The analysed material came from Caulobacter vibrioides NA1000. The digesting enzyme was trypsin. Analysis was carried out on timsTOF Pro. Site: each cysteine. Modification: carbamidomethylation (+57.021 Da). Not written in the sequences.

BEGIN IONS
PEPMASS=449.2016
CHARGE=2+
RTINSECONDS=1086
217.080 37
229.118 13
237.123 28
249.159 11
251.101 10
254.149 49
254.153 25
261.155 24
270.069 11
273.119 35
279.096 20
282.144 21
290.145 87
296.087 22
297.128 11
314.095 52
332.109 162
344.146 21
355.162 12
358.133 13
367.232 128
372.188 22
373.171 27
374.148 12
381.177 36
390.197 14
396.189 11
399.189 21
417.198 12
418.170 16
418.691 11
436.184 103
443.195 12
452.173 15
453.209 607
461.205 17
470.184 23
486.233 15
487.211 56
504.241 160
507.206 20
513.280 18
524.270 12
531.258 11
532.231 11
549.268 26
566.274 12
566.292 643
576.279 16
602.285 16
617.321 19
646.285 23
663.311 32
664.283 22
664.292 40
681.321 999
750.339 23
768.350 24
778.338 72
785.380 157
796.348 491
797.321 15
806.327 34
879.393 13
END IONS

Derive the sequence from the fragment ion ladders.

A precursor at m/z 449.2016 with charge 2+ means a neutral mass of 896.389 Da.

The y-ion series, read from the C-terminus, with a start of 19.018 (water plus a proton):
y2 290.145: +271.127 = tentatively D + R, order unknown
y3 453.209: +163.064 = Y
y4 566.292: +113.083 = L/I
y5 681.321: +115.029 = D
y6 796.348: +115.027 = D
Mass difference, last y ion to MH+: 101.05 = T

Start at 1.007 (a proton) and follow the b series from the N-terminus:
b2 217.080: +216.073 = tentatively D + T, or E + S, order unknown
b3 332.109: +115.029 = D

Result: TDDLY{271.127}, incomplete where a mass is shown. Read L as L or I.

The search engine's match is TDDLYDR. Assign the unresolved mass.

271.127: DR, 271.128 by calculation
The whole peptide comes to 896.388 Da, against 896.389 measured.

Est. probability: 99%
Peaks accounted for: y2 (290.15), y3 (453.21), y4 (566.29), y5 (681.32), y6 (796.35), b2 (217.08), b3 (332.11), y2-17 (273.12), y3-17 (436.18), y4-17 (549.27), y5-18 (663.31), y5-17 (664.29), y6-18 (778.34), b3-18 (314.10), internal DL (229.12), internal YD-28 (251.10), internal YD (279.10), internal DDL (344.15), internal DDLY (507.21)